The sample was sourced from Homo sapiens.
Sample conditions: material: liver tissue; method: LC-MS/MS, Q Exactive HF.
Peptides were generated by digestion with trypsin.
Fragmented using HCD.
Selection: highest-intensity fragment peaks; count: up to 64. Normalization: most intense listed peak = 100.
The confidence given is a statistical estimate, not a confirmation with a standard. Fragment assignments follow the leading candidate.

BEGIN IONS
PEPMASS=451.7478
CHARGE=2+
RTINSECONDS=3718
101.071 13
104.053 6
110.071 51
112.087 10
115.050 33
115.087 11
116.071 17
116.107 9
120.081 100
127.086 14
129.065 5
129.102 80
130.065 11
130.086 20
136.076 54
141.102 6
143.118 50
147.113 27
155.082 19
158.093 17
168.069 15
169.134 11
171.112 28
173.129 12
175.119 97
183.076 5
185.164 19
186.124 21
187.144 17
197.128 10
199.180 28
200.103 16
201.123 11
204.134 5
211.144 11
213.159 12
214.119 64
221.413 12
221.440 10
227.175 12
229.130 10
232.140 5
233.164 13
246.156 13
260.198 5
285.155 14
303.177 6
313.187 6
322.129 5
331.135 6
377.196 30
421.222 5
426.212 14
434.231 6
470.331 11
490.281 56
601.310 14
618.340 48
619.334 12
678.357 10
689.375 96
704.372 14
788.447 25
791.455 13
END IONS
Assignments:
175.119 y1
246.156 y2
377.196 y3
490.281 y4
618.340 y5
689.375 y6
788.447 y7
115.050 b1
214.119 b2
285.155 b3
158.093 y1-NH3
229.130 y2-NH3
601.310 y5-NH3
186.124 a2
313.187 internal AQL
101.071 imm(Q)
104.053 imm(M)
112.087 imm(R-NH3)
Sequence: [Carbamyl]-AVAQLMAR
Confidence in the match: secure, 99%
Other contenders: none close
Mods: carbamylation on the N-terminus | Formula: C37H67N13O11S | Calculated monoisotopic mass: 901.4804 Da | Error: +0.7 ppm | Share of listed intensity explained: 41% | Protein: 3-oxoacyl-[acyl-carrier-protein] reductase (CBR4, Q8N4T8) | Organism: Homo sapiens | Order not fixed by the main ion series: none